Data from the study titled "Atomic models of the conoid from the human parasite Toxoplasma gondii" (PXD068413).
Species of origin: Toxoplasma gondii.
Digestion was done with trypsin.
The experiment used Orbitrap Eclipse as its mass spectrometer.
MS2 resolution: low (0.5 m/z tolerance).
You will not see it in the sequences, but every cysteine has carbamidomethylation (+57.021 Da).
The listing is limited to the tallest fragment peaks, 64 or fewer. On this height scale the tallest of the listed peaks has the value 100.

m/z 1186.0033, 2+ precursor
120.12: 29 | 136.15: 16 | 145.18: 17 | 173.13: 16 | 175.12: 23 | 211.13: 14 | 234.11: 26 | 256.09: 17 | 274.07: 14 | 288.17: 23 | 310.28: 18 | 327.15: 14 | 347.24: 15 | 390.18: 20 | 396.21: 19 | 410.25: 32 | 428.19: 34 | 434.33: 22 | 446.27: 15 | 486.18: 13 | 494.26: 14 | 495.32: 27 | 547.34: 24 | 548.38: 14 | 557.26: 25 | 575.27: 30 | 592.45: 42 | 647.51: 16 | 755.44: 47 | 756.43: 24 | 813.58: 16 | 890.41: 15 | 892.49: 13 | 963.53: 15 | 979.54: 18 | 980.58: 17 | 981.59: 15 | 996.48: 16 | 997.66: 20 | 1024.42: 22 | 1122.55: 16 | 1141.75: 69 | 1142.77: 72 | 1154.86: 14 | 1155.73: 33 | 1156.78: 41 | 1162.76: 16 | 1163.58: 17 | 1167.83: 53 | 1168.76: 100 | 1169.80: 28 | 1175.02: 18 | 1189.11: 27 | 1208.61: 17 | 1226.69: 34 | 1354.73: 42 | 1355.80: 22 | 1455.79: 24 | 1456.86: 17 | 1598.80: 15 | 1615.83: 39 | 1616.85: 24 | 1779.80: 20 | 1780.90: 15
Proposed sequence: TADGTFYCTGASCSHYSASLSK
Assignment confidence: near certain
Other candidates: nothing close
Calculated monoisotopic mass: 2369.9893 Da; Error: +1.2 ppm; Explained intensity: 44%; Backbone bonds with an ion: 14 of 21; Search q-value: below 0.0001; Source protein: Pyridine nucleotide-disulfide oxidoreductase domain-containing protein (TGME49_207620, A0A125YZL8); Taxon: Toxoplasma gondii; Observed mass: 2369.992 Da; Order taken from the database: T1-A2, G4-T5, F6-Y7, G10-A11, S12-C13, S17-A18, S21-K22
Interpreted peaks: [(120.12, "F immonium"), (136.15, "Y immonium"), (145.18, "a2"), (173.13, "b2"), (234.11, "y2"), (288.17, "b3"), (327.15, "b4-H2O"), (347.24, "y3"), (428.19, "b5-H2O"), (434.33, "y4"), (446.27, "b5"), (575.27, "b6-H2O"), (592.45, "y6"), (755.44, "y7"), (756.43, "b7"), (892.49, "y8"), (963.53, "y17++"), (979.54, "y9"), (1122.55, "y10-NH3"), (1208.61, "y11-H2O"), (1226.69, "y11"), (1354.73, "y13"), (1355.80, "y13 isotope"), (1455.79, "y14"), (1456.86, "y14 isotope"), (1598.80, "y15-NH3 or b15-H2O"), (1615.83, "y15"), (1616.85, "y15 isotope"), (1779.80, "b16"), (1780.90, "b16 isotope")]